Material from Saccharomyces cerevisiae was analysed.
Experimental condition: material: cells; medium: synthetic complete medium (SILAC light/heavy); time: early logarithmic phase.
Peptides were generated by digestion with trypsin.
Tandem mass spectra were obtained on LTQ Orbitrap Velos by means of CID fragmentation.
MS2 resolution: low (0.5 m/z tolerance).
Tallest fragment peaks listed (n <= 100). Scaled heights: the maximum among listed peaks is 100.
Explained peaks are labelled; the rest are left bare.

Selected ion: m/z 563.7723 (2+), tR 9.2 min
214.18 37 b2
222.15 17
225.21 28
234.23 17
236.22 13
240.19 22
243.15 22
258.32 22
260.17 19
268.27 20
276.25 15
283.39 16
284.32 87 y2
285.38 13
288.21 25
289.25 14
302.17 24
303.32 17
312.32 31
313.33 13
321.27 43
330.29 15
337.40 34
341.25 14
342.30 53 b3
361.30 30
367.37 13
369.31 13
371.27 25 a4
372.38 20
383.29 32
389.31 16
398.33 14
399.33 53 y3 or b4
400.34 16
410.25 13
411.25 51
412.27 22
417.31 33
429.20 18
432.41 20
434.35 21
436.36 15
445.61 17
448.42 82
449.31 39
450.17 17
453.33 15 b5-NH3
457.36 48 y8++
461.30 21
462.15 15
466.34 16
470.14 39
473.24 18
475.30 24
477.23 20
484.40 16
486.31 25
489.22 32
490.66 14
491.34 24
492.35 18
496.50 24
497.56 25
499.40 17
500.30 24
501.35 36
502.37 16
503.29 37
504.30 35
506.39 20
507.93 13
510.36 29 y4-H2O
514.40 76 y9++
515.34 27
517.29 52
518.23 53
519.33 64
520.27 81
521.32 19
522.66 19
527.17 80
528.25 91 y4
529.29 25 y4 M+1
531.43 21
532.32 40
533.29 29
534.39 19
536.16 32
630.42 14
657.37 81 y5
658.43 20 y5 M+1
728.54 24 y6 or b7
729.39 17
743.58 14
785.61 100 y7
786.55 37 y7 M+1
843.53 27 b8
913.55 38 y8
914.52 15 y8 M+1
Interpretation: VNQGAEEDVR(+10.01) - near certain
Chemical formula: C38[13C]6H73N11[15N]4O19
Calculated mass: 1125.5290 Da
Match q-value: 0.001
Protein match: Phospho-2-dehydro-3-deoxyheptonate aldolase, tyrosine-inhibited (ARO4, P32449)
Position in protein: 15-24
Neutral mass: 1125.530 Da
Residues the ladder does not order: G4-A5, E7-D8, V9-R10